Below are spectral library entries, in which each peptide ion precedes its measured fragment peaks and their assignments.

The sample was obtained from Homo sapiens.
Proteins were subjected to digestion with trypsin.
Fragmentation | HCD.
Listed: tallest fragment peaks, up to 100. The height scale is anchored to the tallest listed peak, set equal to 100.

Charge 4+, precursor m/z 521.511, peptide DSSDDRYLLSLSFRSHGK
115.050 / 4
120.081 / 7 "imm(F)"
129.102 / 10 "y1-H2O"
130.050 / 14
130.086 / 3 "y1-NH3"
136.076 / 7 "imm(Y)"
139.050 / 2
147.113 / 3 "y1"
149.045 / 2
157.060 / 6
167.056 / 4
173.128 / 8 "int. LS-CO"
175.071 / 40 "a2"
185.055 / 5 "b2-H2O"
186.123 / 2 "y2-H2O"
199.180 / 5 "int. LL-CO"
201.123 / 4 "int. LS"
203.066 / 14 "b2"
204.134 / 9 "y2"
219.149 / 7
227.175 / 2 "int. LL"
244.092 / 2
247.144 / 2
272.087 / 2 "b3-H2O"
299.061 / 14
301.059 / 17
346.973 / 3
361.026 / 3
361.676 / 4
373.729 / 2
397.159 / 2
409.716 / 8 "y7++"
417.035 / 7
418.033 / 2
453.700 / 2
462.706 / 2
466.259 / 8 "y8++"
484.001 / 3
500.773 / 3 "y9-H2O++"
501.267 / 3
505.502 / 3
505.757 / 3
508.498 / 3
509.775 / 33 "y9++"
512.756 / 5
517.259 / 2 "p-NH3++++"
554.302 / 4
554.632 / 6
557.313 / 3 "y10-H2O++"
560.305 / 31 "y14+++"
564.289 / 5
566.317 / 26 "y10++"
587.304 / 2
592.976 / 3
598.647 / 28 "y15+++"
615.984 / 3
621.655 / 10
621.988 / 17
622.858 / 4 "y11++"
627.658 / 76 "y16+++"
627.992 / 100 "y16+++ isotope"
631.319 / 4
644.667 / 3
644.995 / 5
650.664 / 4
653.994 / 2
656.668 / 13 "y17+++"
659.995 / 6
660.331 / 10
668.443 / 4
669.446 / 8
676.252 / 3 "b6"
690.342 / 3
695.313 / 3
731.394 / 5 "y6"
746.456 / 3
750.339 / 5
775.905 / 4
796.376 / 16
800.414 / 2 "y7-H2O"
801.401 / 2 "y7-NH3"
816.342 / 4
817.357 / 2
818.428 / 17 "y7"
821.305 / 3 "b7-H2O"
825.926 / 2
833.419 / 2
839.311 / 4 "b7"
839.425 / 4
839.923 / 6
863.428 / 4
867.926 / 4
876.937 / 8
890.447 / 2
931.509 / 4 "y8"
932.474 / 2 "y16-NH3++"
934.386 / 3 "b8-H2O"
950.457 / 4
952.395 / 4 "b8"
1018.542 / 5 "y9"
Assignment confidence: confident

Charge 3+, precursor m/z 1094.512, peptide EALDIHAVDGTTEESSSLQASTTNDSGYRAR
229.119 / 2 "int. LD"
246.156 / 2 "y2"
251.151 / 3 "int. IH"
296.161 / 6 "b3-H2O"
300.156 / 3 "int. ALD"
314.171 / 2 "b3"
322.189 / 3 "int. IHA"
355.192 / 31 "y6++"
365.182 / 2
376.325 / 1
382.234 / 2
385.238 / 1 "y3-NH3"
395.697 / 2
411.189 / 14 "b4-H2O"
413.240 / 2 "int. ALDI"
429.198 / 30 "b4"
496.276 / 3
497.264 / 3
514.290 / 9 "a5"
521.233 / 2
536.281 / 3
542.282 / 8 "b5"
542.915 / 2
550.298 / 3
605.300 / 2
606.323 / 2
614.292 / 4 "y11++"
633.338 / 2
637.286 / 2
649.802 / 3 "y12++"
651.343 / 10
661.330 / 12 "b6-H2O"
679.341 / 35 "b6"
692.344 / 2 "y6-NH3"
694.449 / 2
709.376 / 23 "y6"
722.385 / 6 "a7"
732.362 / 12 "b7-H2O"
750.379 / 33 "b7"
807.380 / 2 "y7-NH3"
821.428 / 2
831.436 / 7 "b8-H2O"
849.445 / 20 "b8"
879.424 / 2
900.934 / 11 "y17++"
908.412 / 3
914.085 / 26
945.773 / 3
946.465 / 3 "b9-H2O"
951.789 / 13
964.482 / 18 "b9"
965.460 / 23 "y18++"
965.949 / 8
990.126 / 3 "y28+++"
990.453 / 9 "y28+++ isotope"
1021.491 / 2 "b10"
1022.470 / 2 "y9-NH3"
1027.818 / 7 "y29+++"
1028.483 / 7
1051.495 / 6 "y30+++"
1080.498 / 12 "y20++"
1082.505 / 3
1082.842 / 8
1088.505 / 39 "p-H2O+++"
1088.843 / 100 "p-NH3+++"
1123.515 / 2 "y10-NH3"
1131.515 / 6
1138.504 / 3
1159.531 / 52 "y22++"
1174.494 / 2
1208.043 / 3 "y23-H2O++"
1209.019 / 3
1210.550 / 3 "y11-NH3"
1217.051 / 42 "y23++"
1243.614 / 3
1258.083 / 3 "y24-NH3++"
1266.587 / 48 "y24++"
1281.604 / 6 "y12-NH3"
1284.602 / 2
1293.587 / 5 "y25-NH3++"
1302.104 / 77 "y25++"
1352.635 / 3 "b13"
1362.096 / 3 "y26-NH3++"
1362.619 / 7
1363.589 / 3
1370.631 / 43 "y26++"
1371.128 / 81 "y26++ isotope"
1392.662 / 2
1410.656 / 3
1427.171 / 7 "y27++"
1484.689 / 3 "y28++"
1485.184 / 9 "y28++ isotope"
2031.960 / 3
2567.050 / 3
2573.135 / 3 "b25"
2574.157 / 7 "b25 isotope"
3118.045 / 3
Assignment confidence: confident

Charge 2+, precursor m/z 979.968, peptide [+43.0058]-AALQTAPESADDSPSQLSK
129.103 / 3 "y1-H2O"
136.084 / 3
138.055 / 4
139.495 / 3
145.405 / 3
149.749 / 3
163.060 / 4
186.087 / 27 "b2"
204.087 / 17
212.103 / 5 "int. QT-H2O"
224.684 / 3
224.697 / 2
226.787 / 3
230.113 / 4 "int. QT"
234.145 / 6 "y2"
242.150 / 6 "int. LQ"
270.025 / 3
271.176 / 7 "a3"
283.140 / 4
299.171 / 47 "b3"
300.754 / 3
313.187 / 6 "int. ALQ"
347.229 / 4 "y3"
396.225 / 4
427.230 / 7 "b4"
467.261 / 5
493.243 / 4
500.197 / 3 "int. PESAD"
510.267 / 36 "b5-H2O"
528.277 / 6 "b5"
581.303 / 35 "b6-H2O"
659.372 / 11 "y6"
681.317 / 3
746.401 / 4 "y7"
811.734 / 3
822.379 / 4 "y16-NH3++"
844.520 / 4
1134.512 / 4
1360.623 / 100 "y13"
1431.653 / 11 "y14"
1432.654 / 14 "y14 isotope"
1532.692 / 17 "y15"
Assignment confidence: confident

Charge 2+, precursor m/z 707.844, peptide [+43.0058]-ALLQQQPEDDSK
101.071 / 3 "imm(Q)"
115.050 / 8 "b1"
121.985 / 2
125.967 / 2
129.102 / 3 "y1-H2O"
130.086 / 2 "y1-NH3"
131.118 / 3
141.781 / 2
147.113 / 3 "y1"
152.997 / 2
155.127 / 2
157.134 / 3
175.816 / 2
185.129 / 3
195.029 / 2
199.181 / 2 "int. LL-CO"
199.338 / 1
200.139 / 7 "a2"
213.040 / 3
213.086 / 2
216.098 / 3
216.134 / 2 "y2-H2O"
225.123 / 2
227.175 / 2 "int. LL"
228.134 / 100 "b2"
234.145 / 11 "y2"
240.097 / 3
242.150 / 18 "int. LQ"
251.103 / 7
257.124 / 13 "int. QQ"
299.040 / 2
303.528 / 2
313.224 / 3 "a3"
324.191 / 2
327.129 / 3
341.219 / 31 "b3"
342.130 / 2 "int. PED"
346.125 / 2
347.026 / 2
349.171 / 7 "y3"
355.235 / 6 "int. LLQ"
367.235 / 2
368.157 / 6
370.208 / 6 "int. LQQ"
370.807 / 2
372.295 / 1
374.378 / 2
385.184 / 3 "int. QQQ"
388.968 / 2
407.228 / 3
426.269 / 2
464.199 / 7 "y4"
469.275 / 2 "b4"
515.052 / 1
528.733 / 6 "y9-H2O++"
529.228 / 8 "y9-NH3++"
537.740 / 3 "y9++"
554.331 / 2
556.272 / 6
561.973 / 2
585.767 / 3 "y10-NH3++"
594.280 / 6 "y10++"
597.335 / 2 "b5"
611.353 / 3
627.357 / 2
642.308 / 2 "y11-NH3++"
654.107 / 2
654.539 / 2
672.283 / 2 "y6-H2O"
682.326 / 2
682.390 / 2
686.888 / 3
690.295 / 82 "y6"
725.397 / 2 "b6"
782.372 / 11
796.395 / 3
800.342 / 7 "y7-H2O"
801.327 / 19 "y7-NH3"
818.352 / 13 "y7"
887.975 / 2
928.396 / 6 "y8-H2O"
929.384 / 19 "y8-NH3"
940.444 / 2
943.446 / 3
946.411 / 23 "y8"
1055.466 / 3
1056.455 / 3 "y9-H2O"
1057.442 / 21 "y9-NH3"
1069.503 / 2
1074.470 / 25 "y9"
1187.548 / 11 "y10"
1300.607 / 2
Assignment confidence: confident